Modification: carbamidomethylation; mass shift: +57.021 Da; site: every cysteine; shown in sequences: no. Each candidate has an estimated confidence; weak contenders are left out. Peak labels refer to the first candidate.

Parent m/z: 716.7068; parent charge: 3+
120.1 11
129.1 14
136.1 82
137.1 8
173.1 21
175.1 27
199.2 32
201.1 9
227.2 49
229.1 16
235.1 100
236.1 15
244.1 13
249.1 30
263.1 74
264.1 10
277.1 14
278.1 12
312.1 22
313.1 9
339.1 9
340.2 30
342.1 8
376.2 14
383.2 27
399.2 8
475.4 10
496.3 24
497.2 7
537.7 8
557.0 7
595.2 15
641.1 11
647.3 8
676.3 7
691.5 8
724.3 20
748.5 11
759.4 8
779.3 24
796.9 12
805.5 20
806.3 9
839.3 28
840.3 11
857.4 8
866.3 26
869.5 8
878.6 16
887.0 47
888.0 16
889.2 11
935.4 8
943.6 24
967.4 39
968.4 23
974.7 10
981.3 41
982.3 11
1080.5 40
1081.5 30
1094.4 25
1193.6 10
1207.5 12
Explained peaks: 175.1 [y(1) +R]; 312.1 [y(2) +H]; 383.2 [y(3) +A]; 496.3 [y(4) +L]; 595.2 [y(5) +V]; 724.3 [y(6) +E]; 839.3 [y(7) +D]; 967.4 [y(8) +Q]; 1080.5 [y(9) +I]; 1193.6 [y(10) +I]; 641.1 [y(11)(2+) +S]; 691.5 [y(12)(2+) +T]; 748.5 [y(13)(2+) +N]; 805.5 [y(14)(2+) +N]; 887.0 [y(15)(2+) +Y]; 943.6 [y(16)(2+) +I]; 263.1 [b(2) +VY]; 376.2 [b(3) +I]; 235.1 [a(2)]; 136.1 [immonium Y]; 497.2 [y(4) 13C]; 840.3 [y(7) 13C]; 968.4 [y(8) 13C]; 1081.5 [y(9) 13C]
Proposed sequence: VYIYNNTSIIQDEVLAHR
Probability: 0.99
Mods: none
Calculated monoisotopic mass: 2147.1011 Da
Error: -1.2 ppm
Explained intensity: 54%
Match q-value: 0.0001
Protein's organism: Drosophila melanogaster
Observed mass: 2147.099 Da
Stretches of unproven order: V1-Y2

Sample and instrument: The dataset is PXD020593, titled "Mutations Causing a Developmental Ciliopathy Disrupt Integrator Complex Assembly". Species in the dataset: Drosophila melanogaster and Homo sapiens. The study identifies INTS13 germline variants in families with an oral-facial-digital ciliopathy and tests how they affect Integrator complex assembly. These runs are affinity pull-downs from nuclear extracts of S2 cells expressing tagged wild-type INTS13, the two patient-derived INTS13 variants, or INTS15, compared with control pull-downs, to identify co-purifying Integrator subunits. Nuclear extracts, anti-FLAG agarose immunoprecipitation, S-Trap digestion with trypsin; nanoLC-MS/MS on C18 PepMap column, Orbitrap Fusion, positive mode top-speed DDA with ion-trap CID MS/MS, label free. The sample: strain: S2. Protease for the digest: trypsin. Instrument of acquisition: Orbitrap Fusion. Fragment tolerance: 0.5 m/z.